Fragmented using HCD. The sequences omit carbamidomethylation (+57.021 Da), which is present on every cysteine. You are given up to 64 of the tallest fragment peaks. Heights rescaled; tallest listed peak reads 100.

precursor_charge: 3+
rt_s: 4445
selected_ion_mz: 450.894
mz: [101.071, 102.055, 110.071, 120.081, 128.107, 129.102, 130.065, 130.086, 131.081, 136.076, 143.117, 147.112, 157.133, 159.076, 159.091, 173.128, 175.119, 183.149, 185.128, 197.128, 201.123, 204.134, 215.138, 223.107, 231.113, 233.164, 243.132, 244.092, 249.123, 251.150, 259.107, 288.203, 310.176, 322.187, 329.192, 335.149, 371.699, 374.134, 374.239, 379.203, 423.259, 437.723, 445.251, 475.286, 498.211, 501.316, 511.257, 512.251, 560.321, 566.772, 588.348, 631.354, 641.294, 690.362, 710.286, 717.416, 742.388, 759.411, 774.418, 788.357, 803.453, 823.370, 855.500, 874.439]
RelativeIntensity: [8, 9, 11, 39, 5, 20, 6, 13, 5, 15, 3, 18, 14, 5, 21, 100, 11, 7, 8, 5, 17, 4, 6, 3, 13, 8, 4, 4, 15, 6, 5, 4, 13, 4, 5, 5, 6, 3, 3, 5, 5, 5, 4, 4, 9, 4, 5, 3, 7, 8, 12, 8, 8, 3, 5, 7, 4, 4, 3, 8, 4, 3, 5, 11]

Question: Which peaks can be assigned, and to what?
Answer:
- imm. Q, 101.071
- imm. E, 102.055
- imm. H, 110.071
- imm. F, 120.081
- y1-H2O, 129.102
- y1-NH3, 130.086
- imm. Y, 136.076
- y1, 147.112
- a2, 173.128
- b2, 201.123
- internal LE-CO, 215.138
- internal LE, 243.132
- internal DQ, 244.092
- internal HL, 251.150
- y2, 310.176
- internal AHL, 322.187
- y6-NH3++, 371.699
- y3, 423.259
- y7++, 437.723
- y8++, 511.257
- b9-H2O++, 512.251
- y4, 560.321
- y9-H2O++, 566.772
- y5, 631.354
- y6-NH3, 742.388
- y6, 759.411
- y7, 874.439

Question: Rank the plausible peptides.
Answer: SLEFDQAHLYK (prob. 99%)